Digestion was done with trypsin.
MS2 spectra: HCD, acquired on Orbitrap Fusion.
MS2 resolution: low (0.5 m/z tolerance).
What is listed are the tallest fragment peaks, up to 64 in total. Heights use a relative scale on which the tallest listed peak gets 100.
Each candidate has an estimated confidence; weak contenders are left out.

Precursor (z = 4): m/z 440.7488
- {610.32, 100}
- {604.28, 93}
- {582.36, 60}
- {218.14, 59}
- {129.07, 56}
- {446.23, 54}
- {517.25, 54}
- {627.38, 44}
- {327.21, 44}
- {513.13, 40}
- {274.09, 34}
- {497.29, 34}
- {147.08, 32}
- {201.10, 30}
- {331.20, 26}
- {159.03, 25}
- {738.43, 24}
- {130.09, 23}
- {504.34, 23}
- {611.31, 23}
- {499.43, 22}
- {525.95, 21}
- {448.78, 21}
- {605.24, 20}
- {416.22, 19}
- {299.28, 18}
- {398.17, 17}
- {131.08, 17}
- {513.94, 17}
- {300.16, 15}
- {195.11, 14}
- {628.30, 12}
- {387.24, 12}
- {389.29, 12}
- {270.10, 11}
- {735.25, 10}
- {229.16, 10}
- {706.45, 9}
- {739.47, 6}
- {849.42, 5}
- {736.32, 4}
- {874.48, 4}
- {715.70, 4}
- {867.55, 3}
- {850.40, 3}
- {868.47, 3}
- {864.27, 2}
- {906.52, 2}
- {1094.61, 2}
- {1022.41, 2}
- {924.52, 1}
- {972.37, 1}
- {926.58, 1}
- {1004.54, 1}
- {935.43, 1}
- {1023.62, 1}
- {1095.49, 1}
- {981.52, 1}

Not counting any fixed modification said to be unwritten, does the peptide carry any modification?
No, nothing to report.

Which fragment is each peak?
147.08 → y1
218.14 → y2
331.20 → y3
446.23 → y4
517.25 → y5
604.28 → y6
735.25 → y7
864.27 → y8
1022.41 → y10
327.21 → b3
497.29 → b5
610.32 → b6
738.43 → b7
398.17 → b8++
448.78 → b9++
513.13 → b10++
715.70 → b14++
201.10 → y2-NH3
389.29 → b8-H2O++
504.34 → b10-H2O++
706.45 → b14-H2O++
299.28 → a3
582.36 → a6
129.07 → a1 or y1-H2O
605.24 → y6 isotope
611.31 → b6 isotope
736.32 → y7 isotope
739.47 → b7 isotope

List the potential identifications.
1. RGLLGIKGTEMSADIAK - near certain, 99%

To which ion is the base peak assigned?
For m/z 610.32, the assignment is b6: the first 6 residues (RGLLGI), charge 1+.

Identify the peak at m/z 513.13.
m/z 513.13 = b10++; the first 10 residues (RGLLGIKGTE), charge 2+.

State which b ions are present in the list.
b3, b5, b6, b7, b8, b9, b10 and b14.

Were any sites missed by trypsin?
The number of missed sites is 2: after R1 and K7.